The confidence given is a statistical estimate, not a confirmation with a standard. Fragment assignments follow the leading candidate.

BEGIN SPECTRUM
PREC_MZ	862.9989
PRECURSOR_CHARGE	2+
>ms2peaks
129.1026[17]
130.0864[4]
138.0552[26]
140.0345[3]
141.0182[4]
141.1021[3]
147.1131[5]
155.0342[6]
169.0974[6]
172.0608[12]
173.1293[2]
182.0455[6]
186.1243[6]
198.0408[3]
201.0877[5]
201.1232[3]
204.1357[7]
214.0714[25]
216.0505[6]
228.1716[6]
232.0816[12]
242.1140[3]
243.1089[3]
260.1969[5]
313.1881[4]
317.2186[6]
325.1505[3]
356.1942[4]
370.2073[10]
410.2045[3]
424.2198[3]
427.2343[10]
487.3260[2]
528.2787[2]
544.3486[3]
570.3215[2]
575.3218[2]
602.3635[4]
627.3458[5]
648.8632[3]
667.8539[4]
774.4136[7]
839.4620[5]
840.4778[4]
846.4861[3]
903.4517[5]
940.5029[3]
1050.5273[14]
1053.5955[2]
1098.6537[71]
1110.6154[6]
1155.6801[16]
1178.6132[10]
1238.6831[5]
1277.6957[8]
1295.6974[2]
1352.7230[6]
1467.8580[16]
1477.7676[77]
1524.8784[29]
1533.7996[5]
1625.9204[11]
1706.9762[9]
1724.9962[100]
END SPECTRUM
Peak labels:
  147.1131 y1+
  260.1969 y2+
  487.3260 y4+
  1098.6537 y10+
  1467.8580 y13+
  1524.8784 y14+
  1625.9204 y15+
  201.1232 b2+
  627.3458 b6+
  1110.6154 b11+
  1238.6831 b12+
  1352.7230 b13+
  129.1026 y1-H2O+
  130.0864 y1-NH3+
  424.2198 b5-H2O+
  667.8539 b13-H2O++
  173.1293 a2+
  1724.9962 parent+
  242.1140 int GPS
  356.1942 int IQN
  370.2073 int PSK[+57.0215]
Potential peptides:
#1 VTGPSK[+57.0215]PSSVIQNIIK (0.75)

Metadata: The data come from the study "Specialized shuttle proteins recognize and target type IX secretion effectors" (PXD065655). This sample is of Flavobacterium johnsoniae origin. Conditions of this sample: strain: CJ1827 (streptomycin-resistant derivative of ATCC 17061); material: cell lysate; medium: Casitone Yeast Extract (CYE); extract: anti-GFP co-immunoprecipitation after DSSO cross-linking. Digestion enzyme: trypsin. Spectrometer: Q Exactive Plus. Charge deconvolution was applied to those fragments whose charge was readable.